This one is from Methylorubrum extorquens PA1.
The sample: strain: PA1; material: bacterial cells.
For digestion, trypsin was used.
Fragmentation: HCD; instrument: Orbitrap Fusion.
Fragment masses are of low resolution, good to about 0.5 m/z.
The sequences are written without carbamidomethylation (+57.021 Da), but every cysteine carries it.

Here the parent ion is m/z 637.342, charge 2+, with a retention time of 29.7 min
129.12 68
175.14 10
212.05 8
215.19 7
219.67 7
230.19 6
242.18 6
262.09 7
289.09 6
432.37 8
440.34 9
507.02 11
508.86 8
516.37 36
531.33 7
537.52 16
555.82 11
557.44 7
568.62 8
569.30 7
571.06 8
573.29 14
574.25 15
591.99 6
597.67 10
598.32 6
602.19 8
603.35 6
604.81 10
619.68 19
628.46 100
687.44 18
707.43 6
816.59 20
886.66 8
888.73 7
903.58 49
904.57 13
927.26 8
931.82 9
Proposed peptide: ELKSELEAAGAR
Posterior probability: 99%
Chemical formula: C53H92N16O20
Calculated mass: 1272.6674 Da
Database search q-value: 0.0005
Source protein: Glutamine--fructose-6-phosphate aminotransferase [isomerizing] (glmS, B7KP50)
Residues: 106-117
Measured neutral mass: 1272.669 Da
Residues whose order the peaks leave open: E7-A11
Fragment assignments:
y1: 175.14
a2: 215.19
b4-18: 440.34
y10(2+): 516.37
y6-17: 557.44
b5-18: 569.30
y11(2+): 573.29
y6: 574.25
prec-18(2+): 628.46
y7: 687.44
y8: 816.59
y9: 903.58
y9 13C: 904.57